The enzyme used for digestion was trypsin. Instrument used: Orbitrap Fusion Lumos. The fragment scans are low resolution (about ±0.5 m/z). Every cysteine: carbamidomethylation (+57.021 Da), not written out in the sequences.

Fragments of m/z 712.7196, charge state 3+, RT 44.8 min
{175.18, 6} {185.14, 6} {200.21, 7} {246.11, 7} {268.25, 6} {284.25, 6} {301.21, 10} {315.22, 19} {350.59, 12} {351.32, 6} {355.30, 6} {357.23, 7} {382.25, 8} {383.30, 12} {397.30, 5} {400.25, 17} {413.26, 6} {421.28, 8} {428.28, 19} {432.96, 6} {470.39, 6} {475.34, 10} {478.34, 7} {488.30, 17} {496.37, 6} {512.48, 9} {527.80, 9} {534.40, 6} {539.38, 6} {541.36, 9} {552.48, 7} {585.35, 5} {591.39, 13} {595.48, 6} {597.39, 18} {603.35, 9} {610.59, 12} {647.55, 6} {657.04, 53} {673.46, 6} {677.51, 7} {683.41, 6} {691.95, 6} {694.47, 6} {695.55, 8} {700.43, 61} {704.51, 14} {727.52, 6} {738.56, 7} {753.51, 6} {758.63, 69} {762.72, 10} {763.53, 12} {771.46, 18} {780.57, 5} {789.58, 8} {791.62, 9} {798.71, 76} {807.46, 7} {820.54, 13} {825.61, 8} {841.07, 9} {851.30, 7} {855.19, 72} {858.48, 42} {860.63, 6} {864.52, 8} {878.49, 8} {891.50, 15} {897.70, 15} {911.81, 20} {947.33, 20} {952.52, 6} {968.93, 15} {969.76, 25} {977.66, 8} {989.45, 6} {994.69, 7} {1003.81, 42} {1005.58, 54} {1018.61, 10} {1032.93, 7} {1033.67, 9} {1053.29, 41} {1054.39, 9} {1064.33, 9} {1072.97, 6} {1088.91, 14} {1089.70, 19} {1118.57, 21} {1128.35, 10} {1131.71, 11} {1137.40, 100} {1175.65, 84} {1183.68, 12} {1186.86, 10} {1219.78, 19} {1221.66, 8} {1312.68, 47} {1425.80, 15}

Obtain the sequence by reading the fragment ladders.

From precursor m/z 712.7196 and charge 3+, the neutral mass comes to 2135.137 Da.

y ladder from the C-terminus, baseline water + proton = 19.018:
y1 175.18: +156.16 = R
y2 246.11: +70.93 = A
y4 488.30: +242.19 = a mass that would fit E + L/I, or K/Q + N
y5 603.35: +115.05 = D
y6 700.43: +97.08 = P
y7 771.46: +71.03 = A
y8 858.48: +87.02 = S
y9 1005.58: +147.10 = F
y10 1118.57: +112.99 = L/I
y11 1175.65: +57.08 = G
y12 1312.68: +137.03 = H
y13 1425.80: +113.12 = L/I
Beyond the last y ion, up to the whole peptide (MH+): 710.34 = an unresolved gap

b ions: N-terminus first, starting mass one proton (1.007):
b? 200.21: +199.20 = a mass that would fit A + K/Q
b? 315.22: +115.01 = D
b? 428.28: +113.06 = L/I
b? 541.36: +113.08 = L/I
b? 1018.61: +477.25 = an unresolved gap
b? 1131.71: +113.10 = L/I

From b 541.36, y 1425.80 and the neutral mass: 169.99 = a mass that would fit A + V, or G + L/I

Combined: {199.20}DLL{169.99}LHGLFSAPD{242.19}AR. These steps give only the mass of each gap. L = Leu or Ile.

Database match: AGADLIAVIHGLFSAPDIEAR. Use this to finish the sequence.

199.20: AGA, 199.096 by calculation
169.99: AV, 170.106 by calculation
242.19: IE, 242.127 by calculation
Calculated mass 2135.138 Da; observed 2135.137 Da.

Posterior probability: 0.99
Peaks accounted for:
175.18 → y1
200.21 → b3
246.11 → y2
315.22 → b4
357.23 → y3-H2O
400.25 → a5
428.28 → b5
488.30 → y4
541.36 → b6
585.35 → y5-H2O
603.35 → y5
657.04 → y12(2+)
700.43 → y6
704.51 → y13-H2O(2+)
753.51 → y7-H2O
758.63 → b16-H2O(2+)
771.46 → y7
798.71 → y15(2+)
855.19 → y16(2+)
858.48 → y8
911.81 → y17(2+)
968.93 → y18(2+)
1005.58 → y9
1018.61 → b11
1118.57 → y10
1131.71 → b12
1175.65 → y11
1312.68 → y12
1425.80 → y13